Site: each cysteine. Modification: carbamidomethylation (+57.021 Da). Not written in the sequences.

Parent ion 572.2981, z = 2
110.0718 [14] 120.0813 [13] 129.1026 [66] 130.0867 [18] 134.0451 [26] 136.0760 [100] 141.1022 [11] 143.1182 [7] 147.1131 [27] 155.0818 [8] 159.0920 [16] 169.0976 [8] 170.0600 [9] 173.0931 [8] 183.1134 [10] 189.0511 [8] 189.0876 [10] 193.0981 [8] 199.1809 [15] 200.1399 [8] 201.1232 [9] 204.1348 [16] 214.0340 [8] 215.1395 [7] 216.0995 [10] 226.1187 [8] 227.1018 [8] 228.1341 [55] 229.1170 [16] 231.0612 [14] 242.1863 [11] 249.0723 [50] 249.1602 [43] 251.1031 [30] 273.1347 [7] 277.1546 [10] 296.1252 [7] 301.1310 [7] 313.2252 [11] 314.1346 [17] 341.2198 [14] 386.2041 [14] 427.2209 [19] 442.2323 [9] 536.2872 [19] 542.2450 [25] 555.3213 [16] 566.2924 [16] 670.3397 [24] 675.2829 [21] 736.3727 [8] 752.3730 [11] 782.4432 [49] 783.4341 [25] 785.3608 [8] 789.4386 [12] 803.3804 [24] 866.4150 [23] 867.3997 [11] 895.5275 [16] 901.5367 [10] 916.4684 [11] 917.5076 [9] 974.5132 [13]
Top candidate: GGLLKPSELDD, 99%
Mods: none
Chemical formula: C49H82N12O19
Theoretical neutral mass: 1142.5819 Da
Mass error: -0.2 ppm
Share of listed intensity explained: 33%
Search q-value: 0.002
Organism: Saccharomyces cerevisiae
Specificity: one end was not made by the enzyme
Annotation: 134.0451 y1, 249.0723 y2, 675.2829 y6, 803.3804 y7, 916.4684 y8, 228.1341 b3, 341.2198 b4, 782.4432 b8, 895.5275 b9, 231.0612 y2-H2O, 200.1399 a3, 313.2252 a4, 296.1252 internal PSE-H2O, 314.1346 internal PSE, 427.2209 internal PSEL, 442.2323 internal KPSE, 542.2450 internal PSELD

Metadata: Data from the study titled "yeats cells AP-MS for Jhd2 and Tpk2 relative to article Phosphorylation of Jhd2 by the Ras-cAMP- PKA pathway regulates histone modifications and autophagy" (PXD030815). Taxonomy: Saccharomyces cerevisiae. The proteins were cleaved with trypsin. These are HCD spectra acquired on Q Exactive HF.